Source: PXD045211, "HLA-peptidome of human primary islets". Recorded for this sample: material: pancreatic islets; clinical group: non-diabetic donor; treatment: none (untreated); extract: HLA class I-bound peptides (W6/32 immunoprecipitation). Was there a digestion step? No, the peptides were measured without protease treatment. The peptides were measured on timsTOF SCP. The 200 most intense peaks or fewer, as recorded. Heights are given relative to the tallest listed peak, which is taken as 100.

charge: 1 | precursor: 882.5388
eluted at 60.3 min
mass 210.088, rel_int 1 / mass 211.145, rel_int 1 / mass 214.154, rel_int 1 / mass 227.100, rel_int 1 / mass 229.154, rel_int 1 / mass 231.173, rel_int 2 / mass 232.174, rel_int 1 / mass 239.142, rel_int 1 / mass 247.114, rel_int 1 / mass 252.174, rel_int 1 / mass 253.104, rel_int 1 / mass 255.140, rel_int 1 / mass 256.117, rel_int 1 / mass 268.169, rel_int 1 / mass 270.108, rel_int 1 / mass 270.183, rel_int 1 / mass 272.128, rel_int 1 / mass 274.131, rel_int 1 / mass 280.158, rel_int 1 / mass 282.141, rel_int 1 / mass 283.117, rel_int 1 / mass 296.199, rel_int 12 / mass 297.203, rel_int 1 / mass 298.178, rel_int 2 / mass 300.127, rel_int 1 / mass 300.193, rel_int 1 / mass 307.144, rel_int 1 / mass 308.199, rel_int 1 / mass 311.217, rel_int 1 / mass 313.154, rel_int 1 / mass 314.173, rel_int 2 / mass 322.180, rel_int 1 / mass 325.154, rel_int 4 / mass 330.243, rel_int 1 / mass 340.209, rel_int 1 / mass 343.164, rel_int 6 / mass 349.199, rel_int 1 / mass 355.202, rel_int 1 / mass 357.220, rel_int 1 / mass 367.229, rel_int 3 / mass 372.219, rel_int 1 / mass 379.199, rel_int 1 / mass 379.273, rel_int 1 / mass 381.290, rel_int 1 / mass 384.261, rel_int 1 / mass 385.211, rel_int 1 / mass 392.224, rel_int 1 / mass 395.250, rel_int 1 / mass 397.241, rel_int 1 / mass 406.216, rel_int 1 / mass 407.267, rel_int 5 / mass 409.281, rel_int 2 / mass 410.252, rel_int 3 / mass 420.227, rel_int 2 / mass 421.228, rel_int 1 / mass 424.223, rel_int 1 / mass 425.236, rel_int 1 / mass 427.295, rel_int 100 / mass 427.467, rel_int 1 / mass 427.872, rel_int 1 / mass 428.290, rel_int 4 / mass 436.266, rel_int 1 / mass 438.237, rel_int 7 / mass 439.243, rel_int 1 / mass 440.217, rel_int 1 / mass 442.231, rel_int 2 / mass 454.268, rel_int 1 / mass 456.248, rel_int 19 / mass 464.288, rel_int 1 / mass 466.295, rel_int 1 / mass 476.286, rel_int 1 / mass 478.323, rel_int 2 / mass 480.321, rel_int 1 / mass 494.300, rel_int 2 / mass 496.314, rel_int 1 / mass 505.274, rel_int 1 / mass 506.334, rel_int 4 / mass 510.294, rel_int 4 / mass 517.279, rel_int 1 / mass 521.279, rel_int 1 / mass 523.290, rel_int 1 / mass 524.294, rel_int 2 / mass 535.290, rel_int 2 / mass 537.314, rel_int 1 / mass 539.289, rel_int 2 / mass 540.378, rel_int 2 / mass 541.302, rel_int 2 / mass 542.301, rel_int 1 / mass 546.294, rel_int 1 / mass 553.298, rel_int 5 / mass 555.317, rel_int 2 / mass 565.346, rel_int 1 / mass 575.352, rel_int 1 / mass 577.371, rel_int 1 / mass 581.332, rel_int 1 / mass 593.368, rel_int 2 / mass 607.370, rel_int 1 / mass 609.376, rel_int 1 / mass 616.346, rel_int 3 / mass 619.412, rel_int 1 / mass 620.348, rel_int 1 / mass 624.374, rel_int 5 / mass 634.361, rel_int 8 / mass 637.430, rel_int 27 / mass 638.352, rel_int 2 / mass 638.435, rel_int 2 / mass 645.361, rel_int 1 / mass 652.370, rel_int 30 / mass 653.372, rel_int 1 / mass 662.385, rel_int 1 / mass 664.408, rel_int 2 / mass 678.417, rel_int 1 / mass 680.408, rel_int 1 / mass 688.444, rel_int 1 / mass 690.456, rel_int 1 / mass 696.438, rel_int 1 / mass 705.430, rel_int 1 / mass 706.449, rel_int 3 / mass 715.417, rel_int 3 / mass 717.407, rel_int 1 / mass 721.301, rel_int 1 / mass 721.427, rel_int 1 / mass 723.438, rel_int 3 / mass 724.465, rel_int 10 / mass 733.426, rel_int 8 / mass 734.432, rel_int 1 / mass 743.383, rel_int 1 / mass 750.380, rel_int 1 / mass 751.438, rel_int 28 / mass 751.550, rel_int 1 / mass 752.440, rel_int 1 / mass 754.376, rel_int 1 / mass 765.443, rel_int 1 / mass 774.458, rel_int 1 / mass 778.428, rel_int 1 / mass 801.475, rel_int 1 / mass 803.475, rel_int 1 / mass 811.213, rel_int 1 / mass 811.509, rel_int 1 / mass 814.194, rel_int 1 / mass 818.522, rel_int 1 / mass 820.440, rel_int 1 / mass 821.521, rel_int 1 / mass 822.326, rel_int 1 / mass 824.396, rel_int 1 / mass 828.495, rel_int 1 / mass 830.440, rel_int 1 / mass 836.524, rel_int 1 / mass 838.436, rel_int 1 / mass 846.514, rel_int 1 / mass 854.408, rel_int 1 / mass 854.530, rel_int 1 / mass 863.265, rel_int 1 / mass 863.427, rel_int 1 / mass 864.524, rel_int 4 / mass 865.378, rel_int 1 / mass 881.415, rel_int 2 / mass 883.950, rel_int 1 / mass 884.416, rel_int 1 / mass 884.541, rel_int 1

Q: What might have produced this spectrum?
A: ASSPIPVVI
Chance of being right: 99%

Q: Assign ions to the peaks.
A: 211.145 = PI internal, 231.173 = y2, 232.174 = y2 iso1, 272.128 = SSP internal, 296.199 = PVV internal, 297.203 = PVV internal iso1, 298.178 = SPI internal, 308.199 = PIP internal, 325.154 = b4-H2O, 330.243 = y3, 343.164 = b4, 385.211 = SSPI internal, 407.267 = PIPV internal, 409.281 = y4-H2O, 427.295 = y4, 438.237 = b5-H2O, 439.243 = b5-H2O iso1, 456.248 = b5, 506.334 = PIPVV internal, 535.290 = b6-H2O, 540.378 = y5, 553.298 = b6, 624.374 = a7, 634.361 = b7-H2O, 637.430 = y6, 638.435 = y6 iso1, 652.370 = b7, 653.372 = b7 iso1, 706.449 = y7-H2O, 723.438 = a8, 724.465 = y7, 733.426 = b8-H2O, 734.432 = b8-H2O iso1, 751.438 = b8, 752.440 = b8 iso1, 864.524 = parent-H2O

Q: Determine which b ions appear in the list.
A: b4, b5, b6, b7 and b8.

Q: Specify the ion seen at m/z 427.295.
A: The identity of the m/z 427.295 peak is y4: the last 4 residues (PVVI), charge 1+.

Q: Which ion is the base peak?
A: m/z 427.295: y4, the last 4 residues (PVVI), charge 1+.